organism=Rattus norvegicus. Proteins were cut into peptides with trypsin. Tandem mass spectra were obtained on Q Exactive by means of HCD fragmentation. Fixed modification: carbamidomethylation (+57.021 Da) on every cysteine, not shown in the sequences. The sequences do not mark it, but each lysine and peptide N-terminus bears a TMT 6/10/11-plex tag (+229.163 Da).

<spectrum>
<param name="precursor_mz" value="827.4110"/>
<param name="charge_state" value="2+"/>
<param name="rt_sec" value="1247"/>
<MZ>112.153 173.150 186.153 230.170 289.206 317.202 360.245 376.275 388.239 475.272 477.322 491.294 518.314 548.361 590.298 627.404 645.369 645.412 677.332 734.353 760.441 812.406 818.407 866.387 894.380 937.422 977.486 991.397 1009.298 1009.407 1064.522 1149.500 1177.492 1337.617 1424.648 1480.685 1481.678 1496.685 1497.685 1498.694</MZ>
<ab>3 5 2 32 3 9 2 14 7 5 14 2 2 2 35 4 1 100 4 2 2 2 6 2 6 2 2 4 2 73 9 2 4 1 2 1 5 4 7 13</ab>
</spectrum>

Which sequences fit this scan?
SASDSGCDPATK
P(correct): 0.99
Other contenders: none

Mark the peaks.
230.17: cleaved tag
289.21: a1
317.20: b1
360.25: a2
376.28: y1
388.24: b2
475.27: b3
477.32: y2
548.36: y3
590.30: b4
627.40: y4-18
645.41: y4
677.33: b5
734.35: b6
760.44: y5
818.41: precursor-18^2+
866.39: a7
894.38: b7
977.49: y7
991.40: b8-18
1009.41: b8
1064.52: y8
1149.50: a10
1177.49: b10
1337.62: y11

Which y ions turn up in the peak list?
y1, y2, y3, y4, y5, y7, y8 and y11.

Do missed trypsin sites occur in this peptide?
It has none.

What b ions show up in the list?
b1, b2, b3, b4, b5, b6, b7, b8 and b10.

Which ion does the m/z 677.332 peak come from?
The ion observed at m/z 677.332 is b5. It represents the first 5 residues (SASDS), charge 1+.